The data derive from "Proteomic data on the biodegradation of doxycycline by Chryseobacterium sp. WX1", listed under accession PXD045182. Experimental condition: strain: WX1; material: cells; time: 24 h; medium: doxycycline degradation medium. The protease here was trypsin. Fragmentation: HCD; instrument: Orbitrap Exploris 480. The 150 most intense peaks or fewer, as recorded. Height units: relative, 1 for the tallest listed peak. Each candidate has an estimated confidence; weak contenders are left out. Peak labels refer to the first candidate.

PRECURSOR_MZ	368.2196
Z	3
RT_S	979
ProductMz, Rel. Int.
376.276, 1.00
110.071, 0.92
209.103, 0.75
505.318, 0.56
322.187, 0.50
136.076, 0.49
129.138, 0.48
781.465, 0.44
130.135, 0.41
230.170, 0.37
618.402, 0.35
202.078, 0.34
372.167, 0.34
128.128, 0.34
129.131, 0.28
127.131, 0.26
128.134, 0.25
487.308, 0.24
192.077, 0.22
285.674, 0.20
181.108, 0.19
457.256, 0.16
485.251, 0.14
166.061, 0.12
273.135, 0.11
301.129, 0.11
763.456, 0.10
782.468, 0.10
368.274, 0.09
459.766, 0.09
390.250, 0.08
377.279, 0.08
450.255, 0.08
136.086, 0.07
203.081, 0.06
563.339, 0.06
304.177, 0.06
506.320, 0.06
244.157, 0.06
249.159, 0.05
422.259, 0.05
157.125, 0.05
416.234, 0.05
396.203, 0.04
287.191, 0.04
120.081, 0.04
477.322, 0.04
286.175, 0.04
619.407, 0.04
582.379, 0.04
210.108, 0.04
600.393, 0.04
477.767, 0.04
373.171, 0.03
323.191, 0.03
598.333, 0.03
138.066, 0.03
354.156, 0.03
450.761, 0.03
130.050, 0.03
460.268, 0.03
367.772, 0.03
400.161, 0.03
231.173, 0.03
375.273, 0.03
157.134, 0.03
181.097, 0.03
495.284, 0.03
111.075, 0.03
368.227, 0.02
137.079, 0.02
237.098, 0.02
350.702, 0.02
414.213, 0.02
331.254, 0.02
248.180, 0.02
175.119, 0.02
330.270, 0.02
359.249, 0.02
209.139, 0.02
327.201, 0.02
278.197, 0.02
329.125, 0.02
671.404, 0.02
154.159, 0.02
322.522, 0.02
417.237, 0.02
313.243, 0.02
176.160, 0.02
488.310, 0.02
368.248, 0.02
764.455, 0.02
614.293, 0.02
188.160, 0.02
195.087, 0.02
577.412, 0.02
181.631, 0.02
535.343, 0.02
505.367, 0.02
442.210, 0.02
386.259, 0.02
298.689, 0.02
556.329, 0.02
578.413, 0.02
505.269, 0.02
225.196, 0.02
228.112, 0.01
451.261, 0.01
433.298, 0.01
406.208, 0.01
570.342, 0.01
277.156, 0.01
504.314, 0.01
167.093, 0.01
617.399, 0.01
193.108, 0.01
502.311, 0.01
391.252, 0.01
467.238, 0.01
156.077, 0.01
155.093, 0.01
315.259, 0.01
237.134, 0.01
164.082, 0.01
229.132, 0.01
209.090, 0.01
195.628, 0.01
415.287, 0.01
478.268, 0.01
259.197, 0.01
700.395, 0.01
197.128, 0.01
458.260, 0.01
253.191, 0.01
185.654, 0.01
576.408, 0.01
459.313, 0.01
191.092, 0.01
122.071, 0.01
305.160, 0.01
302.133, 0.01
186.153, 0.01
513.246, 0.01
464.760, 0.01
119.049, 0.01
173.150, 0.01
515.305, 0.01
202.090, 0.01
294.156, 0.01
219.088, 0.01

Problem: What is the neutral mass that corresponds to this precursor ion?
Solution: Mass (neutral) 1101.637 Da, computed as (m/z − 1.00728) × 3.

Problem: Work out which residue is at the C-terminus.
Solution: K (lysine).

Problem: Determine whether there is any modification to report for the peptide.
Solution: Yes, the peptide bears a TMT 6/10/11-plex tag on K7.

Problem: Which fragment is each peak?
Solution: 376.276 y1 +K(tmt) | 505.318 y2 +E | 618.402 y3 +L | 781.465 y4 +Y | 459.766 y5^2 +H | 495.284 y6^2 +A | 322.187 b3 +LAH | 485.251 b4 +Y | 598.333 b5 +L | 359.249 y1-NH3 | 487.308 y2-H2O | 244.157 y2-H2O^2 | 600.393 y3-H2O | 763.456 y4-H2O | 304.177 b3-H2O | 467.238 b4-H2O | 157.134 a2 | 457.256 a4 | 570.342 a5 | 181.108 int(AH-CO) | 209.103 int(AH) | 249.159 int(YL-CO) | 273.135 int(HY-CO) | 277.156 int(YL) | 301.129 int(HY) | 372.167 int(AHY) | 414.213 int(HYL) | 110.071 immonium H | 136.076 immonium Y | 230.170 intact tag | 127.131 tag reporter | 128.128 tag reporter | 128.134 tag reporter | 129.131 tag reporter | 129.138 tag reporter | 130.135 tag reporter | 111.075 immonium H+i | 137.079 immonium Y+i | 210.108 int(AH)+i | 231.173 intact tag+i | 302.133 int(HY)+i | 323.191 b3+i | 373.171 int(AHY)+i | 377.279 y1+i | 458.260 a4+i | 460.268 y5^2+i | 488.310 y2-H2O+i | 506.320 y2+i | 619.407 y3+i | 764.455 y4-H2O+i | 782.468 y4+i

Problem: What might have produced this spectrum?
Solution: LAHYLEK(tmt)
Match confidence: 99%

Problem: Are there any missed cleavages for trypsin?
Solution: None were missed.